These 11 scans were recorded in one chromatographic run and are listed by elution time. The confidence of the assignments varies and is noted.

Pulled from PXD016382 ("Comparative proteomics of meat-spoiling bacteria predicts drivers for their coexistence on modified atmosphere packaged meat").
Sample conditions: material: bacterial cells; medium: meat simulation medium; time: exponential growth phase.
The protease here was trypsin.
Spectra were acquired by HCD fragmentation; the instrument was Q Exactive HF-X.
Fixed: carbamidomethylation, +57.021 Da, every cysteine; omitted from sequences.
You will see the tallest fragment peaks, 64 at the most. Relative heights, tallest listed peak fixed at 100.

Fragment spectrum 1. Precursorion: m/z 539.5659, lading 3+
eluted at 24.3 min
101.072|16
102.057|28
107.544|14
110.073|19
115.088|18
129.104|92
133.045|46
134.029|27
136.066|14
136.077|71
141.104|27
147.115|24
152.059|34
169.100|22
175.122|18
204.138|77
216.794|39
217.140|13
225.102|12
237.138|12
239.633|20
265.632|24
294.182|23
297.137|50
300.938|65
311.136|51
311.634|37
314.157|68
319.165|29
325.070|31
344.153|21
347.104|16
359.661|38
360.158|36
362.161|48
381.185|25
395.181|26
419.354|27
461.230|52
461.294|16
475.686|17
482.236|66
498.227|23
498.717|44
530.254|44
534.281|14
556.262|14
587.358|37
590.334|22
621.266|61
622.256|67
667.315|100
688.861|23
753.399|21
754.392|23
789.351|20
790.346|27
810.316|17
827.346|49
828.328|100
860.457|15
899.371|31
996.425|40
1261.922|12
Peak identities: 147.115 y1 | 204.138 y2 | 319.165 y3 | 482.236 y4 | 828.328 y7 | 899.371 y8 | 996.425 y9 | 498.717 y9++ | 225.102 b2 | 362.161 b3 | 461.230 b4 | 621.266 b5 | 311.136 b5++ | 359.661 b6++ | 789.351 b7 | 395.181 b7++ | 129.104 y1-H2O | 297.137 y5-H2O++ | 810.316 y7-H2O | 344.153 b3-H2O | 347.104 internal CGQ(deam) | 110.073 immonium H | 133.045 immonium C(cam) | 136.077 immonium Y
Interpretation: SHHVCPACGQ(deam)YDGK
Confidence: low, 50%
Precursor neutral mass: 1615.676 Da

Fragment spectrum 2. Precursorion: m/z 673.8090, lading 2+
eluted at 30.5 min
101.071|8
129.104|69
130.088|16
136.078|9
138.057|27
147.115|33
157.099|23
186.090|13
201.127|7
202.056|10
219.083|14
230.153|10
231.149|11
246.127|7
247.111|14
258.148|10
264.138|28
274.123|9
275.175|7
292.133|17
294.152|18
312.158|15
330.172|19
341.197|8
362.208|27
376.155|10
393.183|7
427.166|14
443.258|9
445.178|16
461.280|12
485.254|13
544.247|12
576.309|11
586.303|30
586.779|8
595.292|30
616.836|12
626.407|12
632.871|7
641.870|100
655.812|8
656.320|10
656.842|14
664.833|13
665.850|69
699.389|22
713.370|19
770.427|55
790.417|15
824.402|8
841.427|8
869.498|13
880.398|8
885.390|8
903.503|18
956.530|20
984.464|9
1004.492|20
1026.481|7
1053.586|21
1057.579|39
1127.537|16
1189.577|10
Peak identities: 147.115 y1 | 362.208 y3 | 1026.481 y9 | 1127.537 y10 | 219.083 b2 | 129.104 y1-H2O | 130.088 y1-NH3 | 292.133 a3 | 136.078 immonium Y
Interpretation: AM(ox)TGDSLEYTNK as its M+1 isotope
Confidence: low, 60%
Precursor neutral mass: 1345.603 Da (M+1 peak)

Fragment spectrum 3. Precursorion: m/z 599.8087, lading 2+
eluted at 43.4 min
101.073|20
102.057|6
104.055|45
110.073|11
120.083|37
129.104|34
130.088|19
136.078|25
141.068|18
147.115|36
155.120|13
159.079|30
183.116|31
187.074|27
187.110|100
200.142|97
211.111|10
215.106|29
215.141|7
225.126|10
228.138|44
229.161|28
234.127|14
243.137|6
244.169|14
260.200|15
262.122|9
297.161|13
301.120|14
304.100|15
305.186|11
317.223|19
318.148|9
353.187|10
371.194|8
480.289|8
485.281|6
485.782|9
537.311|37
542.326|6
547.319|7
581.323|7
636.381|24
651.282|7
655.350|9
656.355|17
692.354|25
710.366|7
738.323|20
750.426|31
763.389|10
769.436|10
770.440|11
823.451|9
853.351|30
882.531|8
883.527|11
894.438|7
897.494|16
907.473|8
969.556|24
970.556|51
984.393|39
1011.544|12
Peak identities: 147.115 y1 | 260.200 y2 | 317.223 y3 | 480.289 y4 | 537.311 y5 | 636.381 y6 | 750.426 y7 | 897.494 y8 | 1011.544 y9 | 187.074 b2 | 301.120 b3 | 129.104 y1-H2O | 130.088 y1-NH3 | 159.079 a2 | 102.057 immonium E | 120.083 immonium F | 136.078 immonium Y
Interpretation: GENFNVGYGLK as its M+1 isotope
Confidence: high, 99%
Modifications: none | Chemical formula: C54H80N14O17 | Intensity explained: 30% | Precursor neutral mass: 1197.603 Da (M+1 peak)

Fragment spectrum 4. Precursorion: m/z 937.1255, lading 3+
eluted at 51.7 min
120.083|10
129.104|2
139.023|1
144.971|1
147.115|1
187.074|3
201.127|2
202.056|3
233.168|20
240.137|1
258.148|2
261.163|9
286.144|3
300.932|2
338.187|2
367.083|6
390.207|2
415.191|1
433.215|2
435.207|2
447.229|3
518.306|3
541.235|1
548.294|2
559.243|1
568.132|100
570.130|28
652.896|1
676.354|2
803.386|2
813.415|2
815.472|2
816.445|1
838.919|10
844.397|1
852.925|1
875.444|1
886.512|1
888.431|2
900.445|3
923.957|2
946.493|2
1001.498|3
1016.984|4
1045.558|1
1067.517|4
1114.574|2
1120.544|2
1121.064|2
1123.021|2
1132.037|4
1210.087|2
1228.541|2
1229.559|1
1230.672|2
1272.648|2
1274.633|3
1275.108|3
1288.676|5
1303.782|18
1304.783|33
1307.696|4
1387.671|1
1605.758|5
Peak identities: 147.115 y1 | 435.207 y3 | 548.294 y4 | 676.354 y5 | 813.415 y6 | 900.445 y7 | 1001.498 y8 | 1114.574 y9 | 1272.648 y11 | 1387.671 y12 | 1605.758 y14 | 803.386 y14++ | 852.925 y15++ | 888.431 y16++ | 923.957 y17++ | 1016.984 y19++ | 1067.517 y20++ | 1132.037 y21++ | 1210.087 y23++ | 261.163 b2 | 390.207 b3 | 447.229 b4 | 129.104 y1-H2O | 258.148 y2-NH3 | 844.397 y15-NH3++ | 1123.021 y21-H2O++ | 233.168 a2 | 286.144 internal EGV | 415.191 internal EGVE | 120.083 immonium F
Interpretation: FIEGVETGEAAVSMDSALTSHQLCQK as its M+1 isotope
Confidence: high, 99%
Modifications: only the fixed ones | Chemical formula: C118H190N32O43S2 | Intensity explained: 29% | Precursor neutral mass: 2808.355 Da (M+1 peak)

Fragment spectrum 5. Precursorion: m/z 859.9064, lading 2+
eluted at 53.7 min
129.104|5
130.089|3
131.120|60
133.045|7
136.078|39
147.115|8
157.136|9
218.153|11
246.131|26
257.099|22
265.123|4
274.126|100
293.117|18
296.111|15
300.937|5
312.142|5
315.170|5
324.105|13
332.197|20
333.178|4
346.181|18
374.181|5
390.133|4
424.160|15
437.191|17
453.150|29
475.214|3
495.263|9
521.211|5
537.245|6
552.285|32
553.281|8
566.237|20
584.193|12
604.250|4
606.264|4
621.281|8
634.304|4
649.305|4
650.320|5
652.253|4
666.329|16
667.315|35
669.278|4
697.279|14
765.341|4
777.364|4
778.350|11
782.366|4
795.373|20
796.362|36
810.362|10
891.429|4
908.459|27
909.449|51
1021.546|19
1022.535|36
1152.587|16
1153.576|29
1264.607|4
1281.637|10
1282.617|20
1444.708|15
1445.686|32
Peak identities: 147.115 y1 | 218.153 y2 | 332.197 y3 | 495.263 y4 | 552.285 y5 | 667.315 y6 | 796.362 y7 | 909.449 y8 | 1022.535 y9 | 1153.576 y10 | 1282.617 y11 | 1445.686 y12 | 274.126 b2 | 437.191 b3 | 566.237 b4 | 697.279 b5 | 810.362 b6 | 129.104 y1-H2O | 130.089 y1-NH3 | 315.170 y3-NH3 | 778.350 y7-H2O | 891.429 y8-H2O | 1264.607 y11-H2O | 246.131 a2 | 782.366 a6 | 265.123 internal YE-CO | 293.117 internal YE | 296.111 internal CY-CO | 324.105 internal CY | 374.181 internal EML | 424.160 internal YEM | 453.150 internal CYE | 537.245 internal YEML | 584.193 internal CYEM | 133.045 immonium C(cam) | 136.078 immonium Y
Interpretation: LCYEMLLEN(deam)GYNAK
Confidence: fairly high, 85%
Modifications: deamidation on N9 | Chemical formula: C75H115N17O25S2 | Intensity explained: 70% | Precursor neutral mass: 1717.798 Da

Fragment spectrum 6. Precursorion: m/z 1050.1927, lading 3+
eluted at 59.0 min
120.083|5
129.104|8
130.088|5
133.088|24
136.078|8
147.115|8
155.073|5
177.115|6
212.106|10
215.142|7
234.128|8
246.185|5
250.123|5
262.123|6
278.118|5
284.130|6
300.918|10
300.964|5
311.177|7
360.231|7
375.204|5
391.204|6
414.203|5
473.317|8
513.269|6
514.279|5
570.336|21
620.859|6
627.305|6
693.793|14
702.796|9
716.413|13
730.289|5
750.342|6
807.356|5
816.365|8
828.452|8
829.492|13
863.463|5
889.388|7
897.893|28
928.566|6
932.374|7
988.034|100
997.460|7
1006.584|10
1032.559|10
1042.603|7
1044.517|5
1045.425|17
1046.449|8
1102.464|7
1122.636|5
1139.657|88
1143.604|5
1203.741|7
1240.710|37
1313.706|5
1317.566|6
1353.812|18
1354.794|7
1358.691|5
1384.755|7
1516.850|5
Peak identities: 147.115 y1 | 246.185 y2 | 360.231 y3 | 473.317 y4 | 716.413 y6 | 829.492 y7 | 928.566 y8 | 1042.603 y9 | 1139.657 y10 | 570.336 y10++ | 1240.710 y11 | 620.859 y11++ | 1353.812 y12 | 1516.850 y13 | 262.123 b2 | 730.289 b6 | 1045.425 b9 | 1102.464 b10 | 1317.566 b12 | 702.796 b13++ | 816.365 b15++ | 897.893 b16++ | 129.104 y1-H2O | 130.088 y1-NH3 | 1122.636 y10-NH3 | 693.793 b13-H2O++ | 750.342 b14-H2O++ | 807.356 b15-H2O++ | 889.388 b16-NH3++ | 234.128 a2 | 212.106 internal PN | 215.142 internal LT | 250.123 internal NY-CO | 278.118 internal NY | 311.177 internal PNV | 391.204 internal LNY | 120.083 immonium F | 136.078 immonium Y
Interpretation: NFDSEHSDIGSQSLNYLTPNVLNELNVK as its M+1 isotope
Confidence: high, 99%
Modifications: none | Chemical formula: C136H211N37O49 | Intensity explained: 61% | Protein: Sulfatase N-terminal domain-containing protein (CKN69_00175, A0A7Z8G5N4) | Precursor neutral mass: 3147.556 Da (M+1 peak)

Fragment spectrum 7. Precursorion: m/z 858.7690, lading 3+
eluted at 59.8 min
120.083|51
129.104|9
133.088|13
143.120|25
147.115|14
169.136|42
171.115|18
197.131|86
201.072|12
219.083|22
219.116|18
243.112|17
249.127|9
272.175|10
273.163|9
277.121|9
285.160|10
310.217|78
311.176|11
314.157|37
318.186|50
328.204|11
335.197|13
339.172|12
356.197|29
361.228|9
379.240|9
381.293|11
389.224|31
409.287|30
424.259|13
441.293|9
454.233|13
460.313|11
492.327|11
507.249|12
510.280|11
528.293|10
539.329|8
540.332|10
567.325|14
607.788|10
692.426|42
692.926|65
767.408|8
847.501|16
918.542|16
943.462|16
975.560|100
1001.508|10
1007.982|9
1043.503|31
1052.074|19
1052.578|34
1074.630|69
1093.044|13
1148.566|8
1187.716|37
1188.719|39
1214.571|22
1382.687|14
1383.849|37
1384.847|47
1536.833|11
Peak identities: 147.115 y1 | 335.197 y3 | 507.249 y5 | 767.408 y7 | 1001.508 y9 | 1382.687 y12 | 943.462 y16++ | 1007.982 y17++ | 1043.503 y18++ | 1093.044 y19++ | 171.115 b2 | 318.186 b3 | 389.224 b4 | 129.104 y1-H2O | 143.120 a2 | 361.228 a4 | 120.083 immonium F
Interpretation: GIFAVAEFQNNPHFAYFLGDTSK as its M+1 isotope
Confidence: high, 99%
Modifications: none | Chemical formula: C121H169N29O34 | Intensity explained: 22% | Protein: 3-oxoacyl-ACP reductase (CKN69_03225, A0A7Z8D0P8) | Precursor neutral mass: 2573.285 Da (M+1 peak)

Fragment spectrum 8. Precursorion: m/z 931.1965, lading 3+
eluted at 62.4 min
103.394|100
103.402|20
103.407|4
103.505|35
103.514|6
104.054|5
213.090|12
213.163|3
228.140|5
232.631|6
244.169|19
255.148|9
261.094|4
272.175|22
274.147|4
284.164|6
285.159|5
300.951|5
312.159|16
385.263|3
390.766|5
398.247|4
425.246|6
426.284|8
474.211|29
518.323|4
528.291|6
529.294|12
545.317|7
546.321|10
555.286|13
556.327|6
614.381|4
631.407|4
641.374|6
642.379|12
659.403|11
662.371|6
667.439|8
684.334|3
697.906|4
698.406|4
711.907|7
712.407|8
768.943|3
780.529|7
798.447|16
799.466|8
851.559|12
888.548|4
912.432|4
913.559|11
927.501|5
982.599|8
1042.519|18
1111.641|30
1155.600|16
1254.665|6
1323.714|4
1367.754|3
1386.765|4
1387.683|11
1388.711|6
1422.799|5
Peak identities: 244.169 y2 | 529.294 y5 | 798.447 y8 | 927.501 y9 | 1042.519 y10 | 1155.600 y11 | 1254.665 y12 | 1367.754 y13 | 667.439 b7 | 780.529 b8 | 390.766 b8++ | 851.559 b9 | 426.284 b9++ | 982.599 b10 | 1111.641 b11 | 556.327 b11++ | 1323.714 b13 | 662.371 b13++ | 1422.799 b14 | 711.907 b14++ | 312.159 internal PDV | 425.246 internal PDVL | 555.286 internal PTAGLD | 104.054 immonium M | 712.407 b14++ isotope
Interpretation: RVAIAGVLAMEPDVLVLDEPTAGLDPK as its M+2 isotope
Confidence: fairly high, 90%
Modifications: none | Chemical formula: C124H209N31O39S | Intensity explained: 38% | Precursor neutral mass: 2790.568 Da (M+2 peak)

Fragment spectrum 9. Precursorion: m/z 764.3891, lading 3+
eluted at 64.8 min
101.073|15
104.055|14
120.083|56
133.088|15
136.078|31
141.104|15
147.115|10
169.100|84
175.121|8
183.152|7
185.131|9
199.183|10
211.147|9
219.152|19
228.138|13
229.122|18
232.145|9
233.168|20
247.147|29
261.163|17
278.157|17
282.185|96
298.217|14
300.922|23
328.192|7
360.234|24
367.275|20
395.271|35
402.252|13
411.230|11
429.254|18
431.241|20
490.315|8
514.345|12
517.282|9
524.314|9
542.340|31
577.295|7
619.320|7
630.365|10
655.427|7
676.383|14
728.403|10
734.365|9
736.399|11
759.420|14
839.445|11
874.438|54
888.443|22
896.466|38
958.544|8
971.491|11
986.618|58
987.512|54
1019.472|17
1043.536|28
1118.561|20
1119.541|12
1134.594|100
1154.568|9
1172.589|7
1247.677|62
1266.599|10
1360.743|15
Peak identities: 147.115 y1 | 278.157 y2 | 490.315 y4 | 676.383 y6 | 839.445 y7 | 896.466 y8 | 1043.536 y9 | 247.147 b2 | 360.234 b3 | 734.365 b6 | 888.443 b8 | 1019.472 b9 | 1118.561 b10 | 1154.568 y10-NH3 | 577.295 y10-H2O++ | 219.152 a2 | 328.192 internal DLV | 101.073 immonium Q | 104.055 immonium M | 120.083 immonium F | 136.078 immonium Y
Interpretation: VFLVCDPGMVQFGYADLVMK as its M+2 isotope
Confidence: fairly high, 95%
Modifications: only the fixed ones | Chemical formula: C105H161N23O28S3 | Intensity explained: 29% | Precursor neutral mass: 2290.145 Da (M+2 peak)

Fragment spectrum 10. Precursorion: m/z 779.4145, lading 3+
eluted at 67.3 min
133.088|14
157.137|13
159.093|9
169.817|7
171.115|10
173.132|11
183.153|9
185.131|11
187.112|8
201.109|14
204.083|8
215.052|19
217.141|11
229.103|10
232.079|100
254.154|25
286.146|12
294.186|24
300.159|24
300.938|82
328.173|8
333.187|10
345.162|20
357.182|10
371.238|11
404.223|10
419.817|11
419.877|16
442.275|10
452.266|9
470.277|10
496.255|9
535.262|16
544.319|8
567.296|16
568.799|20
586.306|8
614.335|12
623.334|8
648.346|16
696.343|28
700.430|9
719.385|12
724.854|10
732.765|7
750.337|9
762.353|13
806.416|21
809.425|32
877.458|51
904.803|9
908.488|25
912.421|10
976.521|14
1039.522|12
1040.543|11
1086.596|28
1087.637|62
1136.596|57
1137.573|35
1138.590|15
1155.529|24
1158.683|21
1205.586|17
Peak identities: 333.187 y3 | 496.255 y4 | 567.296 y5 | 696.343 y6 | 809.425 y7 | 908.488 y8 | 1039.522 y9 | 1136.596 y10 | 568.799 y10++ | 614.335 b5 | 535.262 b10-NH3++ | 328.173 internal PMV | 159.093 immonium W
Interpretation: DKWAIVAGMNLPMVIEAYASR as its M+1 isotope
Confidence: fairly high, 85%
Modifications: none | Chemical formula: C105H167N27O29S2 | Intensity explained: 21% | Precursor neutral mass: 2335.222 Da (M+1 peak)

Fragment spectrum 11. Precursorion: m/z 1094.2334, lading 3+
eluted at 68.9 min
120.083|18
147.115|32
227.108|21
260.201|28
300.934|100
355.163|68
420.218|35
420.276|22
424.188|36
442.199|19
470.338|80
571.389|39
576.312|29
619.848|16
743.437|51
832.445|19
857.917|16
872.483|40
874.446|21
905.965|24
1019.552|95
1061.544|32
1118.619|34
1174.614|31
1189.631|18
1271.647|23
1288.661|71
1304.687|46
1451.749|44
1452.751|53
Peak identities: 147.115 y1 | 260.201 y2 | 470.338 y4 | 571.389 y5 | 743.437 y7 | 872.483 y8 | 1019.552 y9 | 1118.619 y10 | 1189.631 y11 | 1304.687 y12 | 1451.749 y13 | 576.312 b5 | 832.445 b7 | 1061.544 b9 | 1174.614 b10 | 1288.661 b11 | 874.446 y16-H2O++ | 1271.647 b11-NH3 | 355.163 internal PEQ | 442.199 internal PEQS | 120.083 immonium F | 1452.751 y13 isotope
Interpretation: IGYLEQQTQLNPEQSVFDAVFEGDTPILK as its M+1 isotope
Confidence: fairly high, 90%
Modifications: none | Chemical formula: C148H227N35O49 | Intensity explained: 77% | Precursor neutral mass: 3279.678 Da (M+1 peak)